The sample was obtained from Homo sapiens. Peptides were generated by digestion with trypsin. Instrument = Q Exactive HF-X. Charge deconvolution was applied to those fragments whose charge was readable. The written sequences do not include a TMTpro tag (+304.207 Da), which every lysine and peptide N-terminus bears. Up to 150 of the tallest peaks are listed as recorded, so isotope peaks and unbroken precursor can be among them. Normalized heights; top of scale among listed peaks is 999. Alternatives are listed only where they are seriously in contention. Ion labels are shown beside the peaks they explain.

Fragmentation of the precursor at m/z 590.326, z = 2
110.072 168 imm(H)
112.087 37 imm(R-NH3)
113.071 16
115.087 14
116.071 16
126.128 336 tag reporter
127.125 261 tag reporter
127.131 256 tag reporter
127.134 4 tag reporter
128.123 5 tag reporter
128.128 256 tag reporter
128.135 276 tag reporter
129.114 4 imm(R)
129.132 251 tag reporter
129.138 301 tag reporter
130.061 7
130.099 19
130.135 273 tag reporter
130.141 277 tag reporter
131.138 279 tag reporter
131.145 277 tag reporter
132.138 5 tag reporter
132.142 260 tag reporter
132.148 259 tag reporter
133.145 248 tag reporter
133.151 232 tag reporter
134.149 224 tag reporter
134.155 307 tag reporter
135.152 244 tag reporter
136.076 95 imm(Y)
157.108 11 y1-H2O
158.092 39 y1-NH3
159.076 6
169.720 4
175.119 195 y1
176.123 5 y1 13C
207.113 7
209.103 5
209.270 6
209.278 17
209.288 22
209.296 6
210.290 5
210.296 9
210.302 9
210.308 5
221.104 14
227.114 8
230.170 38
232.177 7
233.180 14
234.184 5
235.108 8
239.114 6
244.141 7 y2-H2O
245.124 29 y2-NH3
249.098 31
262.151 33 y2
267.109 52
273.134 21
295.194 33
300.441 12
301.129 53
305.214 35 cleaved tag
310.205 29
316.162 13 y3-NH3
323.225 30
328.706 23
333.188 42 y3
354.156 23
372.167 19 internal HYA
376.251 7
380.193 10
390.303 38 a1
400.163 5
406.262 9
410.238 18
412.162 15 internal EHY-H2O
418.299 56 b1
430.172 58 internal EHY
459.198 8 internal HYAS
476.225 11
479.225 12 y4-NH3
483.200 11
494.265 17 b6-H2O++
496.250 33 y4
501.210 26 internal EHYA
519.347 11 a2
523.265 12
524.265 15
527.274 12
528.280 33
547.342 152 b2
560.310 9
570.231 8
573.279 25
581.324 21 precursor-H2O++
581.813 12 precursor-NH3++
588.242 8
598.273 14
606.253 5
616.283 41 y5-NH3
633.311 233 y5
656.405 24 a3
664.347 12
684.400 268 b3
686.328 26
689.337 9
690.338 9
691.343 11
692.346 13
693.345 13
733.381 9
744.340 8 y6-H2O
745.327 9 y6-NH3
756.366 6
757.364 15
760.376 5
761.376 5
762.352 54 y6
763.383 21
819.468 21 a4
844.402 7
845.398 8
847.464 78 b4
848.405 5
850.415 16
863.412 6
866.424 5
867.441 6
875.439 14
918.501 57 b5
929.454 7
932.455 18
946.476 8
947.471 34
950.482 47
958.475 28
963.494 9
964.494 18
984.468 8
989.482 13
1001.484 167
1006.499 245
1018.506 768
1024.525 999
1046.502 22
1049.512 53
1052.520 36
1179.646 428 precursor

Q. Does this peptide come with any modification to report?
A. Negative.

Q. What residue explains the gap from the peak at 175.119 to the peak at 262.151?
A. The interval measures 87.032 and matches serine (S), residue mass 87.032.

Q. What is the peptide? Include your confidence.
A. IEHYASR (prob. 0.99)